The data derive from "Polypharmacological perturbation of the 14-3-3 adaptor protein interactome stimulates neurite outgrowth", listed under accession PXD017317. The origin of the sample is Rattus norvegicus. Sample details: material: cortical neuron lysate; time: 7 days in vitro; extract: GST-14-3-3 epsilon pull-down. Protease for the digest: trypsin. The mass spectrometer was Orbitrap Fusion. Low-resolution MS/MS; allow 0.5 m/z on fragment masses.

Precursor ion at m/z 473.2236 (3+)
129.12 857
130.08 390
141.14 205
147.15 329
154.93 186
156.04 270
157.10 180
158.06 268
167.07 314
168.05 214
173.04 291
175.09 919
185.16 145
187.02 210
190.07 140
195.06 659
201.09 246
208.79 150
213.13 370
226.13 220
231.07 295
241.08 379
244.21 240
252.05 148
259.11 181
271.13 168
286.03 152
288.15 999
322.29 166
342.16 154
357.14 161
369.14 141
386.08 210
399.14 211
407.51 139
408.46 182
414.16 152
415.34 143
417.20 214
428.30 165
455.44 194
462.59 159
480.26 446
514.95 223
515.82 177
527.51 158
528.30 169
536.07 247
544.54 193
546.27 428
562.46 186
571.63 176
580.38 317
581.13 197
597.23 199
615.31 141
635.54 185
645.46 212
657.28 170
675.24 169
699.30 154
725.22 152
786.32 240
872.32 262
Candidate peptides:
  EEAERQEEELR [0.99]
Chemical formula: C56H92N18O25
Precursor mass error: +0.6 ppm
Matched intensity: 33%
Cleavages seen: 8 of 10
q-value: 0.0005
Organism: Rattus norvegicus
Measured neutral mass: 1416.649 Da
Order not shown by the fragments: A3-E4
Annotated peaks: 158.06 [y1-NH3] | 175.09 [y1] | 231.07 [a2] | 241.08 [b2-H2O] | 259.11 [b2] | 271.13 [y2-NH3] | 288.15 [y2] | 417.20 [y3] | 480.26 [y7^2] | 546.27 [y4] | 580.38 [y9^2] | 597.23 [b5-H2O] | 615.31 [b5] | 675.24 [y5] | 872.32 [b7]